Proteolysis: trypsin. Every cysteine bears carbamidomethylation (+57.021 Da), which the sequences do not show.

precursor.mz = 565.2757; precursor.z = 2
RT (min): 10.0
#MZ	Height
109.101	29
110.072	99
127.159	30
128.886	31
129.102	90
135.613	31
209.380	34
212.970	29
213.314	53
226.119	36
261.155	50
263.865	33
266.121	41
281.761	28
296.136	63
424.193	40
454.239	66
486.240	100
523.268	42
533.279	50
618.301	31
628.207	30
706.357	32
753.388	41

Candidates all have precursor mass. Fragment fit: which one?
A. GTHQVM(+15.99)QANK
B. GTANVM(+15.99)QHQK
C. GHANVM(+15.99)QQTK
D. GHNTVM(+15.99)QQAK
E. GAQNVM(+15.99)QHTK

(A)
b and y ions matched in the spectrum: 6 for A, 1 for B, 1 for C, 0 for D and 0 for E.

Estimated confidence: 99%
Matched peaks: 261.155 is y2, 706.357 is y6, 486.240 is y8^2, 296.136 is b3, 424.193 is b4, 523.268 is b5, 129.102 is y1-H2O, 454.239 is y8-CH4SO^2, 533.279 is p-CH4SO^2, 110.072 is immonium H